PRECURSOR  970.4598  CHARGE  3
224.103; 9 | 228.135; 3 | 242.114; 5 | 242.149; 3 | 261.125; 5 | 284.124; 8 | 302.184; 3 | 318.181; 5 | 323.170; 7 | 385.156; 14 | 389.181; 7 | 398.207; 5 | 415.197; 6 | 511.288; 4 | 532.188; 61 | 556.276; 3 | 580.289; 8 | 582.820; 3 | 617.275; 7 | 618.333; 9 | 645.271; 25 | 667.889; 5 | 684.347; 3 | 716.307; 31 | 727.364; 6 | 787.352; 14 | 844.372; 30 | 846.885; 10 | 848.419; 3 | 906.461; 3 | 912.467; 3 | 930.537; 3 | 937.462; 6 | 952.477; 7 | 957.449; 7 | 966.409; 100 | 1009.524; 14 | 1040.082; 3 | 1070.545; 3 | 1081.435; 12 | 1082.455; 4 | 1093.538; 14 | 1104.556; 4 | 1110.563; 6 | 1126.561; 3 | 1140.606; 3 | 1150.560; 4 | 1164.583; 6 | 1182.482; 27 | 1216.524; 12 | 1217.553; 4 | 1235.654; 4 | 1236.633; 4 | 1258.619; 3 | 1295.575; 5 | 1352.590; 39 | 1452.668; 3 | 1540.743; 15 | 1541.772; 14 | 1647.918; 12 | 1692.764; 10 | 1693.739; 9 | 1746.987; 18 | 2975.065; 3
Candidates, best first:
- C[Carbamidomethyl]LQ[Ammonia-loss]M[Oxidation]LAAGLFLPGSVGITDPC[Carbamidomethyl]ESGNFR: 0.75
- something else: 0.25
Matched peaks: 966.409 is y8, 532.188 is b4, 1352.590 is y12, 716.307 is b6, 844.372 is b8, 1182.482 is y10, 645.271 is b5, 1540.743 is b15-NH3, 385.156 is b3, 787.352 is b7, 1081.435 is y9, 846.885 is y16++, 1692.764 is y16, 224.103 is PGS-H2O internal, 580.289 is y5, 957.449 is b9, 617.275 is a5, 1295.575 is y11, 261.125 is M[Oxidation]L internal, 242.114 is PGS internal, 318.181 is GLF internal, 511.288 is PGSVGI internal, 242.149 is AGL internal

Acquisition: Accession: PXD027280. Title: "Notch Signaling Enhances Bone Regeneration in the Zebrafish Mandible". The origin of the sample is Danio rerio. The enzyme used for digestion was trypsin. Instrument = Q Exactive HF. Multiply charged fragments may be listed at their singly charged m/z, since the data were charge-deconvoluted.